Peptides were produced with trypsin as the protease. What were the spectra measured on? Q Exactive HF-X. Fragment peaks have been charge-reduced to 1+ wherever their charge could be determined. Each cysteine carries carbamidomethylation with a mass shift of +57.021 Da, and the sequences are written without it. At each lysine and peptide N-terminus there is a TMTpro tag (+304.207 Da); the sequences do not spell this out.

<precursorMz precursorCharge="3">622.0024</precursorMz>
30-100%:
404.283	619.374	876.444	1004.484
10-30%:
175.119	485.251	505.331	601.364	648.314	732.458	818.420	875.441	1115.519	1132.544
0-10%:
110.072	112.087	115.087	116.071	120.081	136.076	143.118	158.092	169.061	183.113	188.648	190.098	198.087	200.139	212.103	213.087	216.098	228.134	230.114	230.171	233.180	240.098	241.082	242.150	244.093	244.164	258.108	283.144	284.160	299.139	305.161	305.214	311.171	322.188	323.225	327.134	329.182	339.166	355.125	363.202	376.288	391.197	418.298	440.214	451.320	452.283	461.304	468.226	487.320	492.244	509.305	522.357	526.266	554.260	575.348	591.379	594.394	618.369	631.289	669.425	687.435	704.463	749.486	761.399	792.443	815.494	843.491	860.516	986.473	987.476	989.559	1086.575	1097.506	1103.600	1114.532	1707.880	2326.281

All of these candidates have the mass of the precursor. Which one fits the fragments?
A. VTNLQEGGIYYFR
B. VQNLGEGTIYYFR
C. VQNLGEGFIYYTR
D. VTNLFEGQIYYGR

A - VTNLQEGGIYYFR. The counts of b and y ions that match are 16 for A, 7 for B, 2 for C and 6 for D.

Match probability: 99%
Assignments: imm(R-NH3) (112.087) | imm(F) (120.081) | imm(Y) (136.076) | y1-NH3 (158.092) | y1 (175.119) | TN-H2O internal (198.087) | NL-CO internal (200.139) | TN internal (216.098) | NL internal (228.134) | QE-CO internal (230.114) | QE-H2O internal (240.098) | LQ internal (242.150) | EGG internal (244.093) | QE internal (258.108) | YY-CO internal (299.139) | y2-NH3 (305.161) | tag ion (305.214) | TNL-H2O internal (311.171) | y2 (322.188) | YY internal (327.134) | TNL internal (329.182) | a1 (376.288) | GGIY internal (391.197) | b1 (404.283) | y3-NH3 (468.226) | y3 (485.251) | b2-H2O (487.320) | b2 (505.331) | a3 (591.379) | b3-H2O (601.364) | b3 (619.374) | y4-NH3 (631.289) | y4 (648.314) | a4 (704.463) | b4 (732.458) | y5 (761.399) | y6 (818.420) | b5-NH3 (843.491) | b5 (860.516) | y7 (875.441) | y8-H2O (986.473) | b6 (989.559) | y8 (1004.484) | b8-NH3 (1086.575) | b8 (1103.600) | y9-H2O (1114.532) | y9-NH3 (1115.519) | y9 (1132.544)